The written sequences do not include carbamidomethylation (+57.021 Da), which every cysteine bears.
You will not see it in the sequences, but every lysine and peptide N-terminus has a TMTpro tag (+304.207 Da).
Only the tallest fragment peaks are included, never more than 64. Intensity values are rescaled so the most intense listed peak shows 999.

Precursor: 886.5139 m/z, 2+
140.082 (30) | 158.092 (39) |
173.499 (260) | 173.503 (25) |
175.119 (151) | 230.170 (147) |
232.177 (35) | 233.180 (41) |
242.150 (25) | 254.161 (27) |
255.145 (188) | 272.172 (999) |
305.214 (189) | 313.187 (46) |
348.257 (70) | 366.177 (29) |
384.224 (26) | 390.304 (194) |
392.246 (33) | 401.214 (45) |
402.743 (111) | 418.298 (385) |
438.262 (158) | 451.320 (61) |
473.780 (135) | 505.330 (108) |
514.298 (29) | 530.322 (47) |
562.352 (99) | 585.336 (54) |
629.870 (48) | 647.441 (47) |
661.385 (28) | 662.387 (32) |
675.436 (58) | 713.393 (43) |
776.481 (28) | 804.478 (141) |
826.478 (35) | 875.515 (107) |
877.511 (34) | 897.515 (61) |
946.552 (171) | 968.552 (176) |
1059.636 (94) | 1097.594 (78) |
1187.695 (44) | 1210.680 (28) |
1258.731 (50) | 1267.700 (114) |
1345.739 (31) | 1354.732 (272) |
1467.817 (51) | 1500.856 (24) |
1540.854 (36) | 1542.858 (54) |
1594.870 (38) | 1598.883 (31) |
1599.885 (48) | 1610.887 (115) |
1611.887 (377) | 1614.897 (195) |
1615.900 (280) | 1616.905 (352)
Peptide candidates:
1. LSGLEAALQALEPR (very high)
Mods: only the fixed ones
Monoisotopic mass: 1771.0164 Da
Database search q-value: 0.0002
Measured neutral mass: 1771.013 Da
Annotation:
- y1, 175.119
- y2, 272.172
- y3, 401.214
- y4, 514.298
- y5, 585.336
- y6, 713.393
- y7, 826.478
- y8, 897.515
- y9, 968.552
- y10, 1097.594
- y11, 1210.680
- y12, 1267.700
- y13, 1354.732
- b1, 418.298
- b2, 505.330
- b3, 562.352
- b4, 675.436
- b5, 804.478
- b6, 875.515
- b7, 946.552
- b8, 1059.636
- b9, 1187.695
- b10, 1258.731
- b12, 1500.856
- y1-17, 158.092
- y2-18, 254.161
- y2-17, 255.145
- a1, 390.304
- a4, 647.441
- a5, 776.481
- parent-18(2+), 877.511
- int. LQ, 242.150
- int. ALQ, 313.187
- int. AALQ, 384.224
- tag ion, 305.214

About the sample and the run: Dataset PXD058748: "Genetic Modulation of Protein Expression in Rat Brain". The sample was sourced from Rattus norvegicus. Recorded for this sample: material: whole brain. Protein cleavage by trypsin. Spectra from Orbitrap Fusion, fragmentation method HCD.